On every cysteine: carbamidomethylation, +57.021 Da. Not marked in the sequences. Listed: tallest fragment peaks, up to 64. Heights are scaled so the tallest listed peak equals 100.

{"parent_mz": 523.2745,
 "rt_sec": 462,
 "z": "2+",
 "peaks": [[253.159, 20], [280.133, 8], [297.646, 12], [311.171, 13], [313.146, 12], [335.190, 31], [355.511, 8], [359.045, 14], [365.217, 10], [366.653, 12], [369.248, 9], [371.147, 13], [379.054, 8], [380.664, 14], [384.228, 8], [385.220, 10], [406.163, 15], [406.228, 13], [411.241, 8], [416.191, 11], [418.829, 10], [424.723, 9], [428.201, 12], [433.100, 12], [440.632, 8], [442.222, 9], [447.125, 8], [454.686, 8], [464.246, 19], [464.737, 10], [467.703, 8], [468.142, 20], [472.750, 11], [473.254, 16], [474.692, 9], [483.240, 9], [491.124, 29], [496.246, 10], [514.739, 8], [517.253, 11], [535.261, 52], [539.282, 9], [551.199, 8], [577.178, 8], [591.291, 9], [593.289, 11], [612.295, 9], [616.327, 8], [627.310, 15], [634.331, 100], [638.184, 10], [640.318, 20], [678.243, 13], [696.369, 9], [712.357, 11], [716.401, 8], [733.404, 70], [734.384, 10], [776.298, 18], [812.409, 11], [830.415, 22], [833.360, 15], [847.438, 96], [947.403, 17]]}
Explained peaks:
634.331: y(6)
847.438: y(8)
733.404: y(7)
535.261: y(5)
335.190: y(3)
830.415: y(8)-NH3
640.318: b(6)
464.246: y(9)-NH3++
406.228: y(4)
313.146: b(3)
517.253: y(5)-H2O
472.750: y(9)++
812.409: b(8)
442.222: int NVVE
616.327: y(6)-H2O
Possible peptides:
1. TPNVVEATSK [secure]
Modified residues: none
Theoretical neutral mass: 1044.5451 Da
Mass error: -10.2 ppm
Intensity explained: 47%
Backbone bonds with an ion: 8 of 9
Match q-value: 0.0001
Residues the ladder does not order: S9-K10

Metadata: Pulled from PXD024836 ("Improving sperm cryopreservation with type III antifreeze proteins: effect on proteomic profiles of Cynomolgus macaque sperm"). Conditions of this sample: organism: Macaca fascicularis; material: sperm. Peptides were generated by digestion with trypsin. What were the spectra measured on? timsTOF Pro.